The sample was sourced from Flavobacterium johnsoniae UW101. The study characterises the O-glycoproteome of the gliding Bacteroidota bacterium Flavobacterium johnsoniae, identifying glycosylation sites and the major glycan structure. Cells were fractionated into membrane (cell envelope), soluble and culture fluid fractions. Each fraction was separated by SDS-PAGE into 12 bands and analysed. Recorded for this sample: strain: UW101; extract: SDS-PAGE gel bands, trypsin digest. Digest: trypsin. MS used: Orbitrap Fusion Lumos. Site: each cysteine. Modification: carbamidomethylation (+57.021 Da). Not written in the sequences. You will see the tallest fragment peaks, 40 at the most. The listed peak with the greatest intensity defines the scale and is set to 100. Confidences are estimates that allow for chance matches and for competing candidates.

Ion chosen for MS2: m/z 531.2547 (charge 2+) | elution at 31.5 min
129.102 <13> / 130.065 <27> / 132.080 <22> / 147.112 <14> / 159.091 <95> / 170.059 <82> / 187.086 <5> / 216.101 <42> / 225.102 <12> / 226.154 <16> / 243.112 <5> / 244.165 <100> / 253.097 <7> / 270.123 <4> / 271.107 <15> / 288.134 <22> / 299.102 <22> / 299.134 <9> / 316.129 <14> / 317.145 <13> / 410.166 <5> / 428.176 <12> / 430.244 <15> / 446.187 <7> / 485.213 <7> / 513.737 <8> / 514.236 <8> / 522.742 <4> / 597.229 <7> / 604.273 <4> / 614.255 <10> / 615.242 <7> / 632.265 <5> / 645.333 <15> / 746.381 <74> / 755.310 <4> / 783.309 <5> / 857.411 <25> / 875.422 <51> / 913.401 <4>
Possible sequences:
  WETNTWPK	99%
Elemental formula: C50H68N12O14
Precursor mass error: -2.8 ppm
Intensity explained: 63%
Cleavages seen: 6 of 7
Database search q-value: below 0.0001
Protein's organism: Flavobacterium johnsoniae
Marked peaks:
- 129.102: y1-H2O
- 147.112: y1
- 159.091: imm(W)
- 226.154: y2-H2O
- 244.165: y2
- 288.134: a2
- 299.134: TNT-H2O internal
- 316.129: b2
- 317.145: TNT internal
- 430.244: y3
- 446.187: ETNT internal
- 522.742: p-NH3++
- 604.273: a5
- 614.255: b5-H2O
- 615.242: b5-NH3
- 632.265: b5
- 645.333: y5
- 746.381: y6
- 857.411: y7-H2O
- 875.422: y7